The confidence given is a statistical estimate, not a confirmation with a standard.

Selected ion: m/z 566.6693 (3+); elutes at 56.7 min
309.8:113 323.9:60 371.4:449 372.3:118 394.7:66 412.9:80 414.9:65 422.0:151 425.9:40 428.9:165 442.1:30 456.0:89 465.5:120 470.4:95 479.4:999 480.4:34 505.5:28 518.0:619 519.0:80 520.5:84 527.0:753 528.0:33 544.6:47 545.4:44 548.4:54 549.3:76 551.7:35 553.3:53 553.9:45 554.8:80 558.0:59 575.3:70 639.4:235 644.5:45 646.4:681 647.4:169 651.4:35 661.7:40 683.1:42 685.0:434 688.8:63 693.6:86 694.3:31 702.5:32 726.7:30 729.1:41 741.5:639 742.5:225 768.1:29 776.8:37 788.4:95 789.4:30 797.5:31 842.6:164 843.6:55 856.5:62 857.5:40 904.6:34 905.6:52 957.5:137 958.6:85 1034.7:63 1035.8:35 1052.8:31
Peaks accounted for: 644.5 y6, 741.5 y7, 371.4 y7++, 842.6 y8, 422.0 y8++, 1052.8 y10, 527.0 y10++, 575.3 b5, 646.4 b6, 856.5 b8, 428.9 b8++, 957.5 b9, 479.4 b9++, 412.9 y8-H2O++, 470.4 b9-H2O++, 647.4 b6 iso1, 742.5 y7 iso1, 843.6 y8 iso1, 857.5 b8 iso1, 958.6 b9 iso1
Call: GRDFVAPLTPVVSVIK, 0.99
PTMs: none
Chemical formula: C79H132N20O21
Theoretical neutral mass: 1696.9876 Da
Error: -0.9 ppm
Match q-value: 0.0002
Neutral mass: 1696.986 Da
Order taken from the database: G1-V5, P7-L8, V11-K16

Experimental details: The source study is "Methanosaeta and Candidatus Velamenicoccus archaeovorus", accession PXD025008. Differential ultracentrifugation (10 000 S and 100 S), protein extraction, SDS-PAGE with 10 slices per lane, in-gel trypsin digestion, C18 ZipTip cleanup, Easy-nLC II nano-HPLC with LTQ Orbitrap Velos MS/MS. The digestion used trypsin. Run on LTQ Orbitrap Velos, fragmented with CID. Fragment m/z values are accurate only to about 0.5.